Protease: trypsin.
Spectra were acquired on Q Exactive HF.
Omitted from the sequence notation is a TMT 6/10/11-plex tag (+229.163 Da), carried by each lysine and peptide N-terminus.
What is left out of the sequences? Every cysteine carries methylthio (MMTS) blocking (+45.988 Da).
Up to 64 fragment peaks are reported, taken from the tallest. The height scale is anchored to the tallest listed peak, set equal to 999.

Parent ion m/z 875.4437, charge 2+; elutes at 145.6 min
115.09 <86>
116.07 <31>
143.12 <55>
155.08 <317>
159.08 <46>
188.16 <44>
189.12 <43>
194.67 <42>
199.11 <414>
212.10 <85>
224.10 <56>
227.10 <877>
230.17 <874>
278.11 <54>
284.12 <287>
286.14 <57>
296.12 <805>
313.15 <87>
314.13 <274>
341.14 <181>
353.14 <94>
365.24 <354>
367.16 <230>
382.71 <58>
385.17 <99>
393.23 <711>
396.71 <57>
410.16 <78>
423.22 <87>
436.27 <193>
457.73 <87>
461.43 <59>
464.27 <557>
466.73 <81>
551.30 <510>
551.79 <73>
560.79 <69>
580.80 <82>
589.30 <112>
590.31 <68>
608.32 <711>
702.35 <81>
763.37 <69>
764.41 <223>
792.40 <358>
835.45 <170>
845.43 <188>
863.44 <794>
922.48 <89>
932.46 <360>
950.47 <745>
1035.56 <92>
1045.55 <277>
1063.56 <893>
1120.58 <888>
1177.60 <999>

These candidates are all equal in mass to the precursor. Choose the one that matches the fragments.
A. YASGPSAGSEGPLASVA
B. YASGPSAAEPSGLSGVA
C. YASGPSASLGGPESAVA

Choice C, YASGPSASLGGPESAVA. Counting the matched b and y ions gives 7 for A, 8 for B and 11 for C.

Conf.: near certain
Annotation:
b(11) 1177.60
b(9) 1063.56
b(10) 1120.58
internal PE 227.10
tag ion 230.17
internal PES-H2O 296.12
b(7) 863.44
b(8) 950.47
b(1) 393.23
b(4) 608.32
b(2) 464.27
b(3) 551.30
internal PE-CO 199.11
b(8)-H2O 932.46
b(6) 792.40
a(1) 365.24
internal GP 155.08
internal GPE 284.12
b(9)-H2O 1045.55
internal PES 314.13
a(6) 764.41
a(2) 436.27
b(7)-H2O 845.43
internal GGPE 341.14
a(7) 835.45
internal PESA 385.17
a(9) 1035.56
a(8) 922.48
internal ASGP 313.15
internal GGP 212.10
b(4)-H2O 590.31
internal AS 159.08
y(2) 189.12